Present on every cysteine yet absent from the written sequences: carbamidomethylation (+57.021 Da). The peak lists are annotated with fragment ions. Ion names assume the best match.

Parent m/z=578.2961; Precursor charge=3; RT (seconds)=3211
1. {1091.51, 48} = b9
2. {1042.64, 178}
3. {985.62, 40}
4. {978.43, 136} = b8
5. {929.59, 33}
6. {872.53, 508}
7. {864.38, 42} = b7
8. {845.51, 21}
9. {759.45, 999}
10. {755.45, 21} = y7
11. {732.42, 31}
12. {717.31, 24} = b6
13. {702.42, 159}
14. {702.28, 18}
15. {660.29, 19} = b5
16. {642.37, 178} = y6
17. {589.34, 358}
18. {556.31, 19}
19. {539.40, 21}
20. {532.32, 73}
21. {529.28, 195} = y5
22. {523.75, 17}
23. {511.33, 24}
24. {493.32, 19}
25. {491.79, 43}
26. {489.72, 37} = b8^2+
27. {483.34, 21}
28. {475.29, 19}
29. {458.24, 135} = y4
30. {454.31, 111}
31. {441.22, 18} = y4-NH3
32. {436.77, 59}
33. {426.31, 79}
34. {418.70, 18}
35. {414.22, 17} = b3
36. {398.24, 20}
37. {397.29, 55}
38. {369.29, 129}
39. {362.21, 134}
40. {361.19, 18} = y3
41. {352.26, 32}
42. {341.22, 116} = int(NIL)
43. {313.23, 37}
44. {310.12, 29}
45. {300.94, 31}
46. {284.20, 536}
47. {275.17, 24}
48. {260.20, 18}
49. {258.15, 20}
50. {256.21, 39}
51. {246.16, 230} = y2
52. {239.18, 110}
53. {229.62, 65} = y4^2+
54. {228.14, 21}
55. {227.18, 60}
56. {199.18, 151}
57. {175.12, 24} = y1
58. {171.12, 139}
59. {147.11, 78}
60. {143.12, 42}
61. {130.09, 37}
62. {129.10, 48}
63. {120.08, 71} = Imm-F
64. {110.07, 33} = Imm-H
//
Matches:
1) LYHDMGFNILAPDAR (confidence 99%)
Precursor mass error: +15.1 ppm
Share of listed intensity explained: 23%
Bond coverage: 11 of 14
From protein: Alpha/beta hydrolase (RAK27_16000, A0AAW9K2T4)
Taxon: Carnobacterium maltaromaticum
Order not shown by the fragments: L1-H3, D4-M5
Apparently also in the isolation window: IGIIGLGGISQK/2 at m/z 578.37, with 147.11 -> y1 | 171.12 -> b2 | 275.17 -> y2 | 284.20 -> b3 | 362.21 -> y3 | 397.29 -> b4 | 454.31 -> b5 | 475.29 -> y4 | 589.34 -> y6 | 702.42 -> y7 | 759.45 -> y8 | 872.53 -> y9 | 985.62 -> y10 | 1042.64 -> y11

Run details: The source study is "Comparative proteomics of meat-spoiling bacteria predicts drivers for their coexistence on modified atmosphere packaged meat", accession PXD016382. Recorded for this sample: material: bacterial cells; medium: meat simulation medium; time: exponential growth phase. Proteolysis: trypsin. How were the spectra acquired? On Q Exactive HF-X, using HCD.